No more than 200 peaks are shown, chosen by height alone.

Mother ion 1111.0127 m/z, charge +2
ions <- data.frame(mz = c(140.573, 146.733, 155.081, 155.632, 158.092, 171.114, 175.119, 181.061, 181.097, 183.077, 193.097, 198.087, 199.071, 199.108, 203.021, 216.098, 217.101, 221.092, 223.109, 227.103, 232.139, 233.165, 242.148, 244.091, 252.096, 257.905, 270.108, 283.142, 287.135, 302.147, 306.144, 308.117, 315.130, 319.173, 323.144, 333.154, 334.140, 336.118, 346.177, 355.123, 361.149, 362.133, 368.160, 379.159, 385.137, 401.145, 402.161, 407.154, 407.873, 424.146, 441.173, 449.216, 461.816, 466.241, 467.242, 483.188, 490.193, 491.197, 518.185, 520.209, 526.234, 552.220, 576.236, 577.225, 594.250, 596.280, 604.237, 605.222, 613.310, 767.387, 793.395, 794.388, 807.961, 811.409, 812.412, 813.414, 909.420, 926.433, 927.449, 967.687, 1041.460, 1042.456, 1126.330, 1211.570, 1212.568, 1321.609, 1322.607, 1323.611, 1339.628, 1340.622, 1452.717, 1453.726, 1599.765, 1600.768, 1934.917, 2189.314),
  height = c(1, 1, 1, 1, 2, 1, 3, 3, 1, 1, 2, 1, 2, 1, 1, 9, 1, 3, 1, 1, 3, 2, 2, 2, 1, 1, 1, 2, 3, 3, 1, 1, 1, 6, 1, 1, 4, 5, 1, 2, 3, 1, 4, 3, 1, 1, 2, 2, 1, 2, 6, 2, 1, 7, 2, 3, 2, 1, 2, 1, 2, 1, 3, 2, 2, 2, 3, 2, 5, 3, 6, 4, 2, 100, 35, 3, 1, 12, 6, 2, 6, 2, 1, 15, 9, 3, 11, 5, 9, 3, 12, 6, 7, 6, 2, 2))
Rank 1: SQADGYFIQGIDDPTFFSGR
Posterior probability: 0.99
Modifications: none
Chemical formula: C100H141N25O33
Calculated mass: 2220.0124 Da
Matched intensity: 82%
Bonds covered: 15 of 19
From protein: phenylalanine--tRNA ligase (MMYC01_205597, A0A175VYR4)
Stretches of unproven order: S1-Q2, G5-Y6, G10-I11, P14-T15
Annotated peaks:
ion	m/z
y1	175.119
y2	232.139
y3	319.173
y4	466.241
y5	613.310
y7	811.409
y8	926.433
y9	1041.460
y11	1211.570
y12	1339.628
y13	1452.717
y14	1599.765
b2	216.098
b3	287.135
b4	402.161
y1-NH3	158.092
y3-NH3	302.147
y4-NH3	449.216
y5-NH3	596.280
y7-H2O	793.395
y7-NH3	794.388
y8-NH3	909.420
y12-H2O	1321.609
y12-NH3	1322.607
b2-H2O	198.087
b2-NH3	199.071
b3-NH3	270.108
b4-NH3	385.137
b5-H2O	441.173
b6-H2O	604.237
b6-NH3	605.222
GI internal	171.114
PT-H2O internal	181.097
GY-CO internal	193.097
PT internal	199.108
GY internal	221.092
IQ internal	242.148
ADG internal	244.091
QAD internal	315.130
DGY internal	336.118
PTF internal	346.177
GYF internal	368.160
ADGY internal	407.154
DGYF internal	483.188
b2 13C	217.101
y4 13C	467.242
y7 13C	812.412
y7 13C2	813.414
y9 13C	1042.456
y11 13C	1212.568
y12-NH3 13C	1323.611
y12 13C	1340.622
y13 13C	1453.726
y14 13C	1600.768

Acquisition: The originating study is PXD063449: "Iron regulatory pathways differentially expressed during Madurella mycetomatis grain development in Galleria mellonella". Source organism: Madurella mycetomatis. The sample: strain: MM55; material: mycelia; treatment: iron limitation; time: 7 days; medium: iron-deplete yeast nitrogen base with glucose and glutamine, pH 6.5; extract: SDS lysate, FASP tryptic digest. Protease used: trypsin. Setup: Q Exactive, HCD.